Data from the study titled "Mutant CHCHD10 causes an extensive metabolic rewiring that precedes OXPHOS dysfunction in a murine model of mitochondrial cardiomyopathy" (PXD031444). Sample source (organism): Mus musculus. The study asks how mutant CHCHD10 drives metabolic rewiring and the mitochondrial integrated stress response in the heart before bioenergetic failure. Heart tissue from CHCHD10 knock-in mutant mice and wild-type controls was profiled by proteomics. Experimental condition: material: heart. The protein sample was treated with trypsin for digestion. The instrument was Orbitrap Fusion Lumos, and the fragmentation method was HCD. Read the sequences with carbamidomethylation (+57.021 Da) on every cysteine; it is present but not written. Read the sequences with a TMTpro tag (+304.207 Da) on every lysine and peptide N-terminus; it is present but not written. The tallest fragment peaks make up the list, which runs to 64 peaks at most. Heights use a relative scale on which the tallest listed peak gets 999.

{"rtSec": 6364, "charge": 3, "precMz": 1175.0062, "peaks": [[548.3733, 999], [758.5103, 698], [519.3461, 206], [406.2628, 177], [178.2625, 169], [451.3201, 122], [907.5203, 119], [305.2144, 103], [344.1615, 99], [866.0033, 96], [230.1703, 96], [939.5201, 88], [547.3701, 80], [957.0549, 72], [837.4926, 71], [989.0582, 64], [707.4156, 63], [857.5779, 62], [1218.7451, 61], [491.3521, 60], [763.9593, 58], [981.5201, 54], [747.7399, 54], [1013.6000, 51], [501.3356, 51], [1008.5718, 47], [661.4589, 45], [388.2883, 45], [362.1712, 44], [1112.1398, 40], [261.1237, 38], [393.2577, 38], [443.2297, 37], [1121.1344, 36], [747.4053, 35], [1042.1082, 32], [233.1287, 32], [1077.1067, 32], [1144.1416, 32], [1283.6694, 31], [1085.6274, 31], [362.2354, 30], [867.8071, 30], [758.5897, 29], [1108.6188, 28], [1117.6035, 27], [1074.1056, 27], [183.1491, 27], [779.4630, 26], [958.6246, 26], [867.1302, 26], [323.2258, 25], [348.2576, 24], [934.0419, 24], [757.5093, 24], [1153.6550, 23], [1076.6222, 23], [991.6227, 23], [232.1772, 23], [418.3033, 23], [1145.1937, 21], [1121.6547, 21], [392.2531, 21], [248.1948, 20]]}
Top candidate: TIPYSDKLFGM(ox)VLGSAPYTVPLPK (0.99)
Modified residues: oxidation on M11
Error: -1.7 ppm
Matched intensity: 70%
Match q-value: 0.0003
From protein: MICOS complex subunit Mic60 (Immt, Q8CAQ8)
Position in protein: 78-101
Taxon: Mus musculus
Observed mass: 3521.997 Da
Order not shown by the fragments: P3-Y4, S5-D6, L13-G14, S15-A16, P17-Y18
What each peak is: {"233.1287": "internal PY-CO", "261.1237": "internal PY", "305.2144": "tag ion", "344.1615": "internal PYT-H2O", "362.1712": "internal PYT", "406.2628": "b1+", "451.3201": "y1+", "491.3521": "a2+", "501.3356": "b2-H2O+", "519.3461": "b2+", "548.3733": "y2+", "661.4589": "y3+", "707.4156": "b7++", "758.5103": "y4+", "763.9593": "b8++", "779.4630": "b4+", "837.4926": "b9++", "857.5779": "y5+", "866.0033": "b10++", "939.5201": "b11++", "958.6246": "y6+", "981.5201": "b6+", "989.0582": "b12++", "1008.5718": "internal PYSDKL", "1074.1056": "b14++", "1108.6188": "b15-H2O++", "1144.1416": "b16-H2O++", "1218.7451": "y8+"}